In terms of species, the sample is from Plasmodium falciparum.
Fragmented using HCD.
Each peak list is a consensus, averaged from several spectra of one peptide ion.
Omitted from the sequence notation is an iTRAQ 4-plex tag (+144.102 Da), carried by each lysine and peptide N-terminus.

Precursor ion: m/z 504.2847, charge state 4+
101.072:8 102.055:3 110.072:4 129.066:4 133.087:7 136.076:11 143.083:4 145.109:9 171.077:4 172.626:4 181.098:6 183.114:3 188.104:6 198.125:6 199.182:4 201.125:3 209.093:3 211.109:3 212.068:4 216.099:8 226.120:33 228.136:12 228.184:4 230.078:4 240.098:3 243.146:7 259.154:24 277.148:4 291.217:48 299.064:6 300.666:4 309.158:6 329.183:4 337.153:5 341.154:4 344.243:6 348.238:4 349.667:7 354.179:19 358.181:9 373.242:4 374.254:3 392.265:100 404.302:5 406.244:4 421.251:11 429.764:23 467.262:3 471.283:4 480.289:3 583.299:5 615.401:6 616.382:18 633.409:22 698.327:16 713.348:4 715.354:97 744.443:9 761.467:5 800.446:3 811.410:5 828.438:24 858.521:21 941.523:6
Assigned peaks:
* 291.217 = y1
* 392.265 = y2
* 633.409 = y4
* 761.467 = y5
* 858.521 = y6
* 429.764 = y6++
* 480.289 = y7++
* 259.154 = b1
* 715.354 = b5
* 828.438 = b6
* 941.523 = b7
* 374.254 = y2-H2O
* 615.401 = y4-H2O
* 616.382 = y4-NH3
* 744.443 = y5-NH3
* 421.251 = y6-NH3++
* 471.283 = y7-H2O++
* 583.299 = b4-NH3
* 698.327 = b5-NH3
* 811.410 = b6-NH3
* 344.243 = a2
* 800.446 = a6
* 188.104 = internal NT-CO
* 198.125 = internal PQ-CO
* 216.099 = internal NT
* 226.120 = internal PQ
* 228.136 = internal IN
* 230.078 = internal ND
* 329.183 = internal LNT
* 354.179 = internal PQQ
* 467.262 = internal PQQI
* 101.072 = Imm-Q
* 145.109 = cleaved tag
Peptide call: NINNDLLNTPQQITK (0.99)
Modifications: only the fixed ones; Calculated monoisotopic mass: 2013.1098 Da